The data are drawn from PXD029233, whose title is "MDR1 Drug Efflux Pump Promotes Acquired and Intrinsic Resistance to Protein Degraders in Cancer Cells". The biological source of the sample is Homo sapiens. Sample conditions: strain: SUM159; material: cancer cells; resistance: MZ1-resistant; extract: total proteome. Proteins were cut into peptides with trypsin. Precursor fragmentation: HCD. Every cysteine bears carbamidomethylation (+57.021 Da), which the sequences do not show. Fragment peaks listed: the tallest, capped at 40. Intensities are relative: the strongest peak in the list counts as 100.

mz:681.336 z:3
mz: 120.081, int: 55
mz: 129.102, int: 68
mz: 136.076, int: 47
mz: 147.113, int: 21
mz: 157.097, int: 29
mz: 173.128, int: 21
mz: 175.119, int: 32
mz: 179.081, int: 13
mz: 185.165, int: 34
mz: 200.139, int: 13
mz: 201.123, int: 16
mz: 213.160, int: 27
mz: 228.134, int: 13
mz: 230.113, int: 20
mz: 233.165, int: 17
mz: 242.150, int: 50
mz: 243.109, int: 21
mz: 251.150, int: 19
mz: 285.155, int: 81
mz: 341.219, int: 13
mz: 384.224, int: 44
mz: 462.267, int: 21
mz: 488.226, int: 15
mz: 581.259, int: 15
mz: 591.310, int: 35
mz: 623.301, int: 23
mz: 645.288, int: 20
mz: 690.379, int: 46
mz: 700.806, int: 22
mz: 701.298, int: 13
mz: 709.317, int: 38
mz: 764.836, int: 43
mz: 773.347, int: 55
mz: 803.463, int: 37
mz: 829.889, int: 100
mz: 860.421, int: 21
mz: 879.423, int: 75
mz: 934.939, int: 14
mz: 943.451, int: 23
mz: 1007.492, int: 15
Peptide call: (+43.01)-IQVLQQQADDAEERAER
Assignment confidence: probable, 90%
Mods: carbamylation on the N-terminus | Cleavages seen: 10 of 16 | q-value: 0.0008 | Neutral mass: 2040.986 Da | Order not fixed by the main ion series: A8-D9, A11-E16
Assignments: a1+ at 129.102 | b1+ at 157.097 | y1+ at 175.119 | int. VL-CO at 185.165 | int. QV-CO at 200.139 | int. VL at 213.160 | int. QV at 228.134 | int. LQ at 242.150 | b2+ at 285.155 | int. QVL at 341.219 | b3+ at 384.224 | y8++ at 488.226 | y10++ at 581.259 | y11++ at 645.288 | y12-NH3++ at 700.806 | y12++ at 709.317 | y13-NH3++ at 764.836 | y13++ at 773.347 | y14++ at 829.889 | y7+ at 860.421 | y15++ at 879.423 | y16-NH3++ at 934.939 | y16++ at 943.451